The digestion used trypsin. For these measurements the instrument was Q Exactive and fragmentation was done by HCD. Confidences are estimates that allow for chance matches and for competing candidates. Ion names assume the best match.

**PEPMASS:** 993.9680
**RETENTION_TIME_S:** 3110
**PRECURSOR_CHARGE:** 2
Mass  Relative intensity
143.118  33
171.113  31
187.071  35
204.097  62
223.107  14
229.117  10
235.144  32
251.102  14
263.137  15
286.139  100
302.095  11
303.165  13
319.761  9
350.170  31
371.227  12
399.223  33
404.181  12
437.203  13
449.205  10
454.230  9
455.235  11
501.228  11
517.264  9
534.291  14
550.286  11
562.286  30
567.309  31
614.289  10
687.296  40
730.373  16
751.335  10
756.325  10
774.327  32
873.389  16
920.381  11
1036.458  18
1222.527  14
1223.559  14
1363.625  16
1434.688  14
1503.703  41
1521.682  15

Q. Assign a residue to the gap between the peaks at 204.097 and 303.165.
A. The peaks are 99.068 apart, matching valine (V) with residue mass 99.068.

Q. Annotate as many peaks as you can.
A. 204.097 y2 | 303.165 y3 | 171.113 b2 | 286.139 b3 | 399.223 b4 | 562.286 b5 | 1363.625 b13 | 187.071 y2-NH3 | 449.205 y4-NH3 | 1036.458 y10-NH3 | 1222.527 y12-NH3 | 730.373 b7-H2O | 1503.703 b15-H2O | 143.118 a2 | 371.227 a4 | 534.291 a5 | 223.107 internal-YS-CO | 229.117 internal-LD | 235.144 internal-YV-CO | 251.102 internal-YS | 263.137 internal-YV | 302.095 internal-DDA | 350.170 internal-YSV

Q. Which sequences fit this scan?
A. GLDLYSVGEKDDAASYVAN
Confidence: 99%

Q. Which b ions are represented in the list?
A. b2, b3, b4, b5 and b13.